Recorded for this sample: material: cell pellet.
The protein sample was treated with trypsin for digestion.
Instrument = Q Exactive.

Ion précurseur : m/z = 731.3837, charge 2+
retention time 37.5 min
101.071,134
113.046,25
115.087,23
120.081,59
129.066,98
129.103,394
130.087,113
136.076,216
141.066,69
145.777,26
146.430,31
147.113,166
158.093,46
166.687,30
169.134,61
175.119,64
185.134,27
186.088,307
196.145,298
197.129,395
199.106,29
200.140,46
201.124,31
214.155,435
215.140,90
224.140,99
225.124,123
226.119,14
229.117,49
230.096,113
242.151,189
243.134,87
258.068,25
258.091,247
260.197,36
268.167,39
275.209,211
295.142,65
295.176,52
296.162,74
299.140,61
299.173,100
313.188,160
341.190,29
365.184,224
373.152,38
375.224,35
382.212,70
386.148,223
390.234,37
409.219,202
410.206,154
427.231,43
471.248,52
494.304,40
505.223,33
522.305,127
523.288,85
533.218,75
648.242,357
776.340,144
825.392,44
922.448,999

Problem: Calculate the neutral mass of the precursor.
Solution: 1460.753 Da [(m/z − 1.00728) × 2].

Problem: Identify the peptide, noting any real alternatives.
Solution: QLANLPC[Carbamidomethyl]QFDKK [high]

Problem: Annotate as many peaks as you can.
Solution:
101.07  a1
120.08  immonium F
129.10  y1-H2O
130.09  y1-NH3
147.11  y1
158.09  internal-AN-CO
186.09  internal-AN
214.16  a2
224.14  b2-H2O
225.12  b2-NH3
230.10  internal-PC[Carbamidomethyl]-CO
242.15  b2
258.09  internal-PC[Carbamidomethyl]
275.21  y2
295.18  b3-H2O
296.16  b3-NH3
299.17  internal-LAN
313.19  b3
386.15  internal-PC[Carbamidomethyl]Q
390.23  y3
409.22  b4-H2O
410.21  b4-NH3
427.23  b4
522.31  b5-H2O
523.29  b5-NH3
533.22  internal-PC[Carbamidomethyl]QF
648.24  internal-PC[Carbamidomethyl]QFD
776.34  internal-PC[Carbamidomethyl]QFDK
825.39  y6
922.45  y7

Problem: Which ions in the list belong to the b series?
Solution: b2, b3 and b4.

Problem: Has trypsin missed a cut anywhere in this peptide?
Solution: 1 left uncut: after K11.